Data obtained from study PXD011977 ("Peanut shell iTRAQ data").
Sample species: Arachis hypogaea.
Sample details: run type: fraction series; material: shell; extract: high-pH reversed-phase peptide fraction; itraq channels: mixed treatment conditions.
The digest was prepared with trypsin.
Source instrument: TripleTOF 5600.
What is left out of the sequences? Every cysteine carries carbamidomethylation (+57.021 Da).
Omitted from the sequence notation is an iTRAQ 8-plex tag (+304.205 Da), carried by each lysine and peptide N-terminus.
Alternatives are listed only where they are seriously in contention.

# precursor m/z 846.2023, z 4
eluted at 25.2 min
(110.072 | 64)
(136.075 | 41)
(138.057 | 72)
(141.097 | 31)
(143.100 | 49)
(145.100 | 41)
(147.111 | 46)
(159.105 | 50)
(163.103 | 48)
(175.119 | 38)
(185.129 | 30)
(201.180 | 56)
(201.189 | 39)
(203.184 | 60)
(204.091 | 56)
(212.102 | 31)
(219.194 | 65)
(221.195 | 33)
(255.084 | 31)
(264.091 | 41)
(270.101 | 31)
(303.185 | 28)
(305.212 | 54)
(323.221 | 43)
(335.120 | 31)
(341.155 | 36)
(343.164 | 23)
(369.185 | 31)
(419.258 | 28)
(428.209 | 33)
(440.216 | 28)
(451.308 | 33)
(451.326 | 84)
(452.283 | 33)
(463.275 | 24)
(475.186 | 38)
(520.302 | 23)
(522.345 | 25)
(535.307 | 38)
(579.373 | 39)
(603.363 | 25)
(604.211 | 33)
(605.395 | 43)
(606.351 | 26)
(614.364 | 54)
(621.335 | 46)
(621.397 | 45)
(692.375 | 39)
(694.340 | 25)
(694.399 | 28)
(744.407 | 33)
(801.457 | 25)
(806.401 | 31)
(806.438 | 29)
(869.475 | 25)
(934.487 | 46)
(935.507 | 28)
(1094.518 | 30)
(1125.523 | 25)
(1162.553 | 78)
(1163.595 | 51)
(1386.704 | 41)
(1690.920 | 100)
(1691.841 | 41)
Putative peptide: no confident match
Observed mass: 3380.780 Da